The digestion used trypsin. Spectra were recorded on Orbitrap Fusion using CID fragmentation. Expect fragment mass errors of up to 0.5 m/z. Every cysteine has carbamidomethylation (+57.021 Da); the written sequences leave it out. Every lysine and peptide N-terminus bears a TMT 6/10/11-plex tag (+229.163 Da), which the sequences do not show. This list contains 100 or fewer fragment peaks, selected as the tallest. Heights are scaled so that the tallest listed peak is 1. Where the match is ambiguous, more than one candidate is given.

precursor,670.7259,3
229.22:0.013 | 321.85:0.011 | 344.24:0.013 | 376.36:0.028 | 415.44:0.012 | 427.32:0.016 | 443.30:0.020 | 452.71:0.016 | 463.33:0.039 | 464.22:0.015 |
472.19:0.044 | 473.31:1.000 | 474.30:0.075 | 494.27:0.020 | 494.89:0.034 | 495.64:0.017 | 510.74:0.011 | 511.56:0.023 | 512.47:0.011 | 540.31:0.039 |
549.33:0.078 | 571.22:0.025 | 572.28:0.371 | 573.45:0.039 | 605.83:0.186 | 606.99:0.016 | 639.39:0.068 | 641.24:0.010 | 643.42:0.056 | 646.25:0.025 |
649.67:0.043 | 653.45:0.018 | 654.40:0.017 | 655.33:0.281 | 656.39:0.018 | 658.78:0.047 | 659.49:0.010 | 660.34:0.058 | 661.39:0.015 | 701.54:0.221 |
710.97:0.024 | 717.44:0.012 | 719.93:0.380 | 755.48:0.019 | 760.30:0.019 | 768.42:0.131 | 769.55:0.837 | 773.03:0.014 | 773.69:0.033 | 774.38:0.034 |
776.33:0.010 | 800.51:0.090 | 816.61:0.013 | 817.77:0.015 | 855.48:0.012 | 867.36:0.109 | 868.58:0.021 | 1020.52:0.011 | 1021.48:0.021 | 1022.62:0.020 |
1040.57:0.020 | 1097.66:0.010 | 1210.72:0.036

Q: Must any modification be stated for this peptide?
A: Modifications to report: none.

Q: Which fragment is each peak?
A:
y1	376.36
y2	473.31
y2 isotope	474.30
b9-H2O++	540.31
b9++	549.33
b3	572.28
b3 isotope	573.45
b10++	605.83
a4	643.42
b11-H2O++	646.25
b11++	655.33
y4	701.54
y12++ or b12++	719.93
b5	768.42
b13++	769.55
y5	800.51
b8	1040.57
b10	1210.72

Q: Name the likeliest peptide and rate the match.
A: NVEVPSGQGLVEVPK - confident, 99%

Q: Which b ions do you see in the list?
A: b3, b5, b8, b9, b10, b11 and b13.

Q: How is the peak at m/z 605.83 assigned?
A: It is b10++ at m/z 605.83: the first 10 residues (NVEVPSGQGL), charge 2+.

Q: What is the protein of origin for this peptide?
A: Galectin (PAPYR_8067, A0ABQ8UE05), residues 288 to 302.

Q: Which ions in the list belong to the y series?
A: y1, y2, y4 and y5.